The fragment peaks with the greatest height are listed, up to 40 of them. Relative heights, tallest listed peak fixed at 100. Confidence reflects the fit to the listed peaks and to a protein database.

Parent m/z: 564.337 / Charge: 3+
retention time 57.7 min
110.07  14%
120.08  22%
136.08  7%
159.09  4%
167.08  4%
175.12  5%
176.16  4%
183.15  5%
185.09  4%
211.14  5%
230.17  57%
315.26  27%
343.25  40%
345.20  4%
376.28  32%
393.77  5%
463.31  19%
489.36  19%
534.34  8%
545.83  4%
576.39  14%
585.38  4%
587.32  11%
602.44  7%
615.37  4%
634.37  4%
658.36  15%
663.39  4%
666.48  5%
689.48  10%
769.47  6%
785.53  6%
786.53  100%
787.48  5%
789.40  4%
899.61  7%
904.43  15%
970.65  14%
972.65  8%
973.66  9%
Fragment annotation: 230.17 whole tag; 376.28 y1; 463.31 y2; 534.34 y3; 585.38 b3; 663.39 y4; 769.47 b5-H2O; 787.48 b5
Top hit: [TMT6plex]-ELLTTLQEASK[TMT6plex]
Estimated confidence: strong
Chemical formula: C69[13C]8H133N15[15N]2O24
Monoisotopic mass: 1689.9918 Da
Share of listed intensity explained: 25%
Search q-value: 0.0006
From protein: Tetratricopeptide repeat protein 38 (Ttc38, A3KMP2)
Protein positions: 347-357
Observed mass: 1689.989 Da
Order not shown by the fragments: E1-L3, L6-Q7

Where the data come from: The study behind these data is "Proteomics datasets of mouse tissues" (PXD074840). Sample: Mus musculus. Experimental condition: strain: C57BL/6N; sex: male and female mixed in TMT set. The protein sample was treated with trypsin for digestion. Spectra from Orbitrap Exploris 240, fragmentation method HCD.